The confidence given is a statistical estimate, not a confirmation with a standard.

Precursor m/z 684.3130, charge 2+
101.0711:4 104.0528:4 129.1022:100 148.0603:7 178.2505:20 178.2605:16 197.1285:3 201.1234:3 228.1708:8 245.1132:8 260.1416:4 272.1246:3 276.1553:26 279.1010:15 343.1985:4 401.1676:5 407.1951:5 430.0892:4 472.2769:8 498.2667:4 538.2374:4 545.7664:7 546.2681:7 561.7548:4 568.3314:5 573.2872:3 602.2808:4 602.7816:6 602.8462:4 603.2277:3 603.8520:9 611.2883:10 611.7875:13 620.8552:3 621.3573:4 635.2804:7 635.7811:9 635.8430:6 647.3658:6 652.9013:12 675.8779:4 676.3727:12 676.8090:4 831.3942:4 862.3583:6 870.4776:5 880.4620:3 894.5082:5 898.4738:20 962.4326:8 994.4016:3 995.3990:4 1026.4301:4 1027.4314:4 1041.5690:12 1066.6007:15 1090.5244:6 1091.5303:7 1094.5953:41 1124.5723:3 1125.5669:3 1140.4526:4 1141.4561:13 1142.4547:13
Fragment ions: 104.05 is immonium M, 148.06 is y1+, 228.17 is b2+, 279.10 is y2+, 343.20 is b3+, 407.20 is y3+, 538.24 is y4+, 1140.45 is y9+
Assignment: VKDEKDDMKME
Conf.: 90%
Modified residues: none | Molecular formula: C55H94N14O22S2 | Precursor error: +0.4 ppm | Bond coverage: 6 of 10 | Source protein: Protein LLP homolog (LLPH, Q9BRT6) | Observed mass: 1366.611 Da | Order not shown by the fragments: V1-K2, E4-D7

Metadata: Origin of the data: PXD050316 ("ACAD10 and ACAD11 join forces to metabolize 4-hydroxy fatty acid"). Taxon: Homo sapiens. Recorded for this sample: material: cell lysate affinity pull-down; extract: anti-HA pull-down. enzyme=Glu-C. Instrument = Orbitrap Fusion Lumos; fragmentation = HCD.